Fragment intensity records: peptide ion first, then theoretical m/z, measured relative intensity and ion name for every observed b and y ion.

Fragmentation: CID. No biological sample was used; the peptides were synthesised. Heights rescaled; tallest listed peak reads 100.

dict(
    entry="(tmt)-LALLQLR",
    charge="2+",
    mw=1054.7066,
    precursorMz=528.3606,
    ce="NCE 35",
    peakList=[(175.119, 25, "y1"), (288.203, 5, "y2"), (321.719, 1, "y5(2+)"), (343.254, 42, "b1"), (414.291, 92, "b2"), (416.262, 7, "y3"), (640.460, 61, "b4"), (642.430, 31, "y5"), (713.467, 93, "y6"), (768.518, 100, "b5"), (881.602, 40, "b6")]
)

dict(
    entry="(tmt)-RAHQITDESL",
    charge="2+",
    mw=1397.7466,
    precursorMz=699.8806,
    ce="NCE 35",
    peakList=[(348.177, 2, "y3"), (386.271, 2, "b1"), (418.259, 6, "b5(2+)"), (457.308, 1, "b2"), (468.782, 3, "b6(2+)"), (526.296, 100, "b7(2+)"), (590.817, 29, "b8(2+)"), (594.367, 5, "b3"), (634.333, 17, "b9(2+)"), (677.335, 5, "y6"), (722.426, 3, "b4"), (835.510, 3, "b5"), (942.453, 1, "y8"), (1013.490, 1, "y9"), (1051.585, 2, "b7")]
)

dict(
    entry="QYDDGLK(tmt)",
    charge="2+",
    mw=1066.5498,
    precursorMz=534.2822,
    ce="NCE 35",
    peakList=[(292.129, 3, "b2"), (376.276, 100, "y1"), (388.721, 2, "y5(2+)"), (407.156, 2, "b3"), (470.253, 1, "y6(2+)"), (489.360, 12, "y2"), (522.183, 2, "b4"), (546.381, 19, "y3"), (579.205, 2, "b5"), (661.408, 8, "y4"), (692.289, 9, "b6"), (776.435, 14, "y5")]
)

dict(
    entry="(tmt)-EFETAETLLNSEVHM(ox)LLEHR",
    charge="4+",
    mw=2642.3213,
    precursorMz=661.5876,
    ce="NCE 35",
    peakList=[(312.178, 3, "y2"), (350.855, 2, "y8(3+)"), (359.213, 9, "b1"), (393.869, 2, "y9(3+)"), (441.220, 5, "y3"), (460.894, 5, "y11(3+)"), (476.245, 5, "y7(2+)"), (498.589, 5, "y12(3+)"), (506.281, 9, "b2"), (525.779, 17, "y8(2+)"), (536.284, 5, "y13(3+)"), (554.305, 9, "y4"), (569.966, 22, "y14(3+)"), (590.301, 14, "y9(2+)"), (612.981, 14, "y15(3+)"), (633.817, 41, "y10(2+)"), (635.324, 27, "b3"), (636.660, 26, "y16(3+)"), (667.389, 1, "y5"), (670.342, 3, "y17(3+)"), (690.838, 97, "y11(2+)"), (713.356, 2, "y18(3+)"), (736.371, 17, "b4"), (747.380, 100, "y12(2+)"), (762.379, 3, "y19(3+)"), (803.922, 51, "y13(2+)"), (807.409, 21, "b5"), (814.424, 3, "y6"), (854.446, 60, "y14(2+)"), (915.460, 2, "b14(2+)"), (918.967, 30, "y15(2+)"), (936.451, 15, "b6"), (951.483, 2, "y7"), (954.486, 7, "y16(2+)"), (1037.499, 8, "b7"), (1045.519, 1, "b16(2+)"), (1050.551, 1, "y8"), (1069.531, 2, "y18(2+)"), (1150.583, 3, "b8"), (1166.583, 2, "b18(2+)")]
)

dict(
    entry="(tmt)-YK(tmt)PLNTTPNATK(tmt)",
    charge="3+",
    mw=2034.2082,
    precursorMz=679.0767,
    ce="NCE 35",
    peakList=[(331.705, 1, "y4(2+)"), (375.749, 7, "b2(2+)"), (376.276, 16, "y1"), (380.232, 14, "y5(2+)"), (393.234, 2, "b1"), (424.276, 1, "b3(2+)"), (430.756, 3, "y6(2+)"), (477.323, 15, "y2"), (480.818, 9, "b4(2+)"), (481.279, 2, "y7(2+)"), (538.301, 22, "y8(2+)"), (548.361, 14, "y3"), (588.363, 33, "b6(2+)"), (594.843, 5, "y9(2+)"), (638.887, 94, "b7(2+)"), (643.369, 12, "y10(2+)"), (662.403, 15, "y4"), (744.435, 12, "b9(2+)"), (750.491, 7, "b2"), (759.456, 100, "y5"), (779.953, 10, "b10(2+)"), (821.998, 7, "y11(2+)"), (830.477, 6, "b11(2+)"), (847.544, 2, "b3"), (860.504, 9, "y6"), (960.628, 3, "b4"), (961.552, 4, "y7"), (1074.671, 3, "b5"), (1075.594, 3, "y8"), (1175.719, 3, "b6"), (1276.767, 13, "b7"), (1285.731, 3, "y10")]
)

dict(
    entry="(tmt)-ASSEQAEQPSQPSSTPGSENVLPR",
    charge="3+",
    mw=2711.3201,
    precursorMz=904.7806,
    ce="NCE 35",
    peakList=[(272.172, 10, "y2"), (385.256, 13, "y3"), (388.239, 6, "b2"), (475.271, 4, "b3"), (484.324, 18, "y4"), (535.285, 2, "y10(2+)"), (578.801, 9, "y11(2+)"), (598.367, 10, "y5"), (604.314, 8, "b4"), (622.318, 5, "y12(2+)"), (670.844, 34, "y13(2+)"), (727.410, 5, "y6"), (732.373, 9, "b5"), (803.410, 13, "b6"), (814.442, 7, "y7"), (826.916, 71, "y16(2+)"), (871.463, 14, "y8"), (890.945, 11, "y17(2+)"), (932.452, 23, "b7"), (955.466, 6, "y18(2+)"), (968.516, 58, "y9"), (990.985, 5, "y19(2+)"), (1055.014, 2, "y20(2+)"), (1060.511, 100, "b8"), (1069.564, 19, "y10"), (1119.535, 6, "y21(2+)"), (1156.596, 9, "y11"), (1157.564, 4, "b9"), (1206.567, 5, "y23(2+)"), (1243.628, 6, "y12"), (1244.596, 7, "b10"), (1340.680, 50, "y13"), (1372.654, 53, "b11"), (1468.739, 3, "y14"), (1469.707, 3, "b12"), (1555.771, 1, "y15"), (1643.771, 2, "b14"), (1652.824, 11, "y16"), (1744.819, 12, "b15")]
)

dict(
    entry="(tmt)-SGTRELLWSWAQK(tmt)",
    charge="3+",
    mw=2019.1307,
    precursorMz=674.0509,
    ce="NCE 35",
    peakList=[(316.190, 6, "b4(2+)"), (317.202, 4, "b1"), (374.224, 2, "b2"), (376.276, 38, "y1"), (380.711, 12, "b5(2+)"), (381.229, 1, "y4(2+)"), (437.253, 8, "b6(2+)"), (475.271, 4, "b3"), (493.795, 24, "b7(2+)"), (504.334, 54, "y2"), (574.327, 5, "y7(2+)"), (575.371, 86, "y3"), (586.835, 43, "b8(2+)"), (630.869, 100, "y8(2+)"), (631.372, 11, "b4"), (723.391, 48, "b10(2+)"), (758.909, 54, "b11(2+)"), (760.415, 16, "b5"), (761.451, 43, "y4"), (773.441, 4, "y10(2+)"), (822.938, 39, "b12(2+)"), (823.964, 11, "y11(2+)"), (848.483, 49, "y5"), (852.475, 14, "y12(2+)"), (873.499, 6, "b6"), (986.583, 14, "b7"), (1034.562, 15, "y6"), (1147.646, 4, "y7"), (1172.662, 11, "b8"), (1259.695, 9, "b9"), (1260.730, 9, "y8"), (1389.773, 2, "y9"), (1445.774, 2, "b10"), (1516.811, 2, "b11"), (1644.870, 1, "b12")]
)

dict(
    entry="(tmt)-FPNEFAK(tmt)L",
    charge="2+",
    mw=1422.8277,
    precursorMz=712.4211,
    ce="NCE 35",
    peakList=[(377.239, 46, "b1"), (474.291, 1, "b2"), (489.360, 8, "y2"), (524.305, 5, "y7(2+)"), (560.397, 9, "y3"), (588.334, 3, "b3"), (646.874, 42, "b7(2+)"), (707.465, 10, "y4"), (717.377, 3, "b4"), (836.508, 6, "y5"), (864.445, 5, "b5"), (935.482, 6, "b6"), (950.551, 4, "y6"), (1047.604, 100, "y7")]
)